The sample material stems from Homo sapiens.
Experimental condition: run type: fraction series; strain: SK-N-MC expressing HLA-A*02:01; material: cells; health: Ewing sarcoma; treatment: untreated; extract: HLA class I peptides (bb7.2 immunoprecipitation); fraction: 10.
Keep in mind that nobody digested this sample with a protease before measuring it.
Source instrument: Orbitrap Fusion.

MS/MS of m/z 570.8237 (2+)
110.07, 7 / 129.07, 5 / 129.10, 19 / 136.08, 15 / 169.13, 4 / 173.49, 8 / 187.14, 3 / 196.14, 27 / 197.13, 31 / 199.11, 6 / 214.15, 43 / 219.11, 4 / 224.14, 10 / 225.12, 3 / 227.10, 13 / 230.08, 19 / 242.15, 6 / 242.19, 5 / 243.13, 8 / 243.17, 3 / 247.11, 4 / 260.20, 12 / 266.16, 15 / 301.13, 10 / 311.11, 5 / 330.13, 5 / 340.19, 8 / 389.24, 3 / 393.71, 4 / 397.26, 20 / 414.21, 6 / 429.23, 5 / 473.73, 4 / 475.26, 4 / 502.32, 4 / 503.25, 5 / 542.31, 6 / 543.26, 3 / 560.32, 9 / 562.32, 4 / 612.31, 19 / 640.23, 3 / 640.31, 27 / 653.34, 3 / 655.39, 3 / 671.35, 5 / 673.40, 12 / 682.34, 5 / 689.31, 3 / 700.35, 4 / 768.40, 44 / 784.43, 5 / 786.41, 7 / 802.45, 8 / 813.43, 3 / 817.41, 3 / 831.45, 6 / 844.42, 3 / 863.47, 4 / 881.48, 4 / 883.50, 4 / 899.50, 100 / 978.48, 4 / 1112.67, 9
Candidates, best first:
#1 QLPELYHKI (confident)
Formula: C54H85N13O14
Share of listed intensity explained: 55%
Backbone bonds with an ion: 6 of 8
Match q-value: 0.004
Neutral mass: 1139.633 Da
Order taken from the database: Q1-L2, K8-I9
Fragment assignments: imm. H = 110.07 | imm. Y = 136.08 | a2 = 214.15 | b2-H2O = 224.14 | b2-NH3 = 225.12 | b2 = 242.15 | y2-H2O = 242.19 | y2-NH3 = 243.17 | y2 = 260.20 | int(LPE) = 340.19 | y3 = 397.26 | int(LYH) = 414.21 | int(YHK) = 429.23 | int(PELY) = 503.25 | y4-H2O = 542.31 | int(ELYH) = 543.26 | y4 = 560.32 | int(PELYH) = 640.31 | y5 = 673.40 | int(PELYHK) = 768.40 | y6-H2O = 784.43 | y6 = 802.45 | y7 = 899.50
Apparently also in the isolation window: YM(+15.99)EAELKEL (2+), giving b2 = 311.11 | y3 = 389.24 | y4 = 502.32 | b5 = 640.23 | y7 = 831.45 | y8 = 978.48